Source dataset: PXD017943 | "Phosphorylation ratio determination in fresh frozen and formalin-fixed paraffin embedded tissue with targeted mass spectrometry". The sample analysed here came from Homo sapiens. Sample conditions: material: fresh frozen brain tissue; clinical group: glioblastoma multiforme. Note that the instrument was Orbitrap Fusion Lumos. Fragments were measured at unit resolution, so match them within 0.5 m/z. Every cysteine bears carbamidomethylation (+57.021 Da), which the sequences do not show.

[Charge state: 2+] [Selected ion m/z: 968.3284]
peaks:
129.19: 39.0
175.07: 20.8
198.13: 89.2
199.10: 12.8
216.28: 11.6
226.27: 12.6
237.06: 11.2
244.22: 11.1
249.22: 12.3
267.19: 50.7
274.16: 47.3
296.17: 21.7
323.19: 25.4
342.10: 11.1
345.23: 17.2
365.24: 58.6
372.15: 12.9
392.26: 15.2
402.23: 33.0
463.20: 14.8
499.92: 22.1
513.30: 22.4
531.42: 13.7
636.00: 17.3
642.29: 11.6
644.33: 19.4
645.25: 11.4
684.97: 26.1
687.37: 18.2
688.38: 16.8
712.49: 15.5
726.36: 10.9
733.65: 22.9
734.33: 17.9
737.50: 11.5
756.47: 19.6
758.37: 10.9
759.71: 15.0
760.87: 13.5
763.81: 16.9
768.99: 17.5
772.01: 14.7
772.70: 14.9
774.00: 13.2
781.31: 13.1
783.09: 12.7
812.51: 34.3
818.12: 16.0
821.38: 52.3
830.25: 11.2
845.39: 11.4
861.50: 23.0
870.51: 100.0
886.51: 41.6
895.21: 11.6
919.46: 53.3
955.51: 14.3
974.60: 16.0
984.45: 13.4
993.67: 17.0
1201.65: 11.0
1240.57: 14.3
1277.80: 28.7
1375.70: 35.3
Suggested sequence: S[Phospho]KS[Phospho]PPKS[Phospho]PEEEGAVS[Phospho]S [0.65]; alternatively S[Phospho]KS[Phospho]PPKS[Phospho]PEEEGAVSS[Phospho] [0.30]
Taxon: Homo sapiens
Annotation (best match):
* 372.15 = y3
* 758.37 = y7
* 984.45 = y9
* 737.50 = y13^2
* 296.17 = b2
* 463.20 = b3
* 175.07 = y2-H3PO4
* 274.16 = y3-H3PO4
* 345.23 = y4-H3PO4
* 402.23 = y5-H3PO4
* 531.42 = y6-H3PO4
* 886.51 = y9-H3PO4
* 1375.70 = y13-H3PO4
* 772.01 = y14-H3PO4^2
* 198.13 = b2-H3PO4
* 365.24 = b3-H3PO4
* 687.37 = b6-H3PO4
* 919.46 = p-H3PO4^2